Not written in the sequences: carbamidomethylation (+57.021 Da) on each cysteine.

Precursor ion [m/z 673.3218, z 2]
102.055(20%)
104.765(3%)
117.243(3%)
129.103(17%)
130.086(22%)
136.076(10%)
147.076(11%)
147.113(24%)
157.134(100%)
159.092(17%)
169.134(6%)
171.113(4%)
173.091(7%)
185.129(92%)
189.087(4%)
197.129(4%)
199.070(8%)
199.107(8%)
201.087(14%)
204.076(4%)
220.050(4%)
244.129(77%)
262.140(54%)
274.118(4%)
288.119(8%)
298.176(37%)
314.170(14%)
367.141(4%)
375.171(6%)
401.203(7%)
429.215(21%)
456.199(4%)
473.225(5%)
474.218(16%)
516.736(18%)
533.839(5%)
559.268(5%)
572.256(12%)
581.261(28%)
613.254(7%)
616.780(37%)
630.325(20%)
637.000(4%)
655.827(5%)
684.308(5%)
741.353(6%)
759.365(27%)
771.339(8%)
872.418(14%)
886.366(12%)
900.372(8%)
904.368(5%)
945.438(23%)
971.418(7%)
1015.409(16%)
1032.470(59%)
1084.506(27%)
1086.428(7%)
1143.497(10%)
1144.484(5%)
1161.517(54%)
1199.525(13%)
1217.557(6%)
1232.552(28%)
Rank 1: LAESWERPDDK
Assignment confidence: 99%
Could also be: none in contention
PTMs: none; Elemental formula: C58H88N16O21; Calculated monoisotopic mass: 1344.6310 Da; Precursor mass error: -1.4 ppm; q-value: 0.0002; Neutral mass: 1344.629 Da; Termini: one end was not made by the enzyme; Order not shown by the fragments: P8-D9
Interpreted peaks:
  157.134 a2
  185.129 b2
  244.129 y2-H2O
  1032.470 y8
  1161.517 y9
  262.140 y2
  616.780 y10++
  581.261 y9++
  1232.552 y10
  1084.506 b9
  759.365 y6
  147.113 y1
  945.438 y7
  130.086 y1-NH3
  630.325 y5
  102.055 imm(E)
  516.736 y8++
  129.103 y1-H2O
  159.092 imm(W)
  474.218 y4
  201.087 int. AE
  314.170 b3
  872.418 b7
  1199.525 b10
  572.256 y9-H2O++
  1143.497 y9-H2O
  288.119 int. AES
  173.091 int. AE-CO
  401.203 b4
  741.353 y6-H2O
  1144.484 y9-NH3
  473.225 y7++
  274.118 int. SW

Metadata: Digestion enzyme: trypsin. Instrument used: Q Exactive HF. Fragmentation used: HCD.